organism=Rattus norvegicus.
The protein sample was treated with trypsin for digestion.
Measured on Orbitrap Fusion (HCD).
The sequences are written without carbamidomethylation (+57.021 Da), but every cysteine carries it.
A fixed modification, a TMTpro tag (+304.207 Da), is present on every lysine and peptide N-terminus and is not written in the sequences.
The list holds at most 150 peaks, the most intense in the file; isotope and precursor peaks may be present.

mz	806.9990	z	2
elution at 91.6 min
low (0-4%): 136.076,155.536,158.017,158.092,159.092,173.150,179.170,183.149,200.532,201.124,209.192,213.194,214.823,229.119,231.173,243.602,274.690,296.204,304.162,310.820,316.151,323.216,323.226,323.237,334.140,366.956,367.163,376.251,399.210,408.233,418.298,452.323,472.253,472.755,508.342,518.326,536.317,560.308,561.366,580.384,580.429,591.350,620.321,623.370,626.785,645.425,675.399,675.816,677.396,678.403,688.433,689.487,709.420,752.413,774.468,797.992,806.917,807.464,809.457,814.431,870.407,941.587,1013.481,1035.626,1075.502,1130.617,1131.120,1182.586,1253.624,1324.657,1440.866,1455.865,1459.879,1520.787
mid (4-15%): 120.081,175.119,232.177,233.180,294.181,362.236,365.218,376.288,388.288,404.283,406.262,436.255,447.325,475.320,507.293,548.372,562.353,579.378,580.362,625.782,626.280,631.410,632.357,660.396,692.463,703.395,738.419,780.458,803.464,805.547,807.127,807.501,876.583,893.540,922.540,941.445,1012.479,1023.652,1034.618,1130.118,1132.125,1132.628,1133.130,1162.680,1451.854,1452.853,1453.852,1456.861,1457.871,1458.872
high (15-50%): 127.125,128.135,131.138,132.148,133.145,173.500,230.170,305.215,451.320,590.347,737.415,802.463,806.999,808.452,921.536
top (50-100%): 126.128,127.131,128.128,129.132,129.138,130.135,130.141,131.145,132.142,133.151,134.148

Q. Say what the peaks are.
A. 451.320 [y1] | 579.378 [y2] | 692.463 [y3] | 876.583 [y5] | 1023.652 [y6] | 362.236 [b1] | 475.320 [b2] | 590.347 [b3] | 737.415 [b4] | 921.536 [b6] | 1034.618 [b7] | 1162.680 [b8] | 561.366 [y2-H2O] | 447.325 [a2] | 562.353 [a3] | 709.420 [a4] | 893.540 [a6] | 797.992 [precursor-H2O++] | 806.999 [precursor++] | 334.140 [internal DFA] | 120.081 [immonium F] | 305.215 [whole tag] | 126.128 [reporter] | 127.125 [reporter] | 127.131 [reporter] | 128.128 [reporter] | 128.135 [reporter] | 129.132 [reporter] | 129.138 [reporter] | 130.135 [reporter] | 130.141 [reporter] | 131.138 [reporter] | 131.145 [reporter] | 132.142 [reporter] | 132.148 [reporter] | 133.145 [reporter] | 133.151 [reporter] | 134.148 [reporter] | 452.323 [y1 M+1] | 580.384 [y2 M+1] | 591.350 [b3 M+1] | 738.419 [b4 M+1] | 807.501 [precursor++ M+1] | 922.540 [b6 M+1] | 1035.626 [b7 M+1]

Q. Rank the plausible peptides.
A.
1) GLDFALLQK, probability 99%
Likely also present: TPEAVPPVAAAVAAAAAEESHR (3+), giving 175.119 [y1] | 399.210 [y3] | 632.357 [b3] | 703.395 [b4] | 802.463 [b5] | 870.407 [y8] | 941.445 [y9] | 1012.479 [y10] | 1182.586 [y12] | 1253.624 [y13] | 1324.657 [y14] | 1520.787 [y16]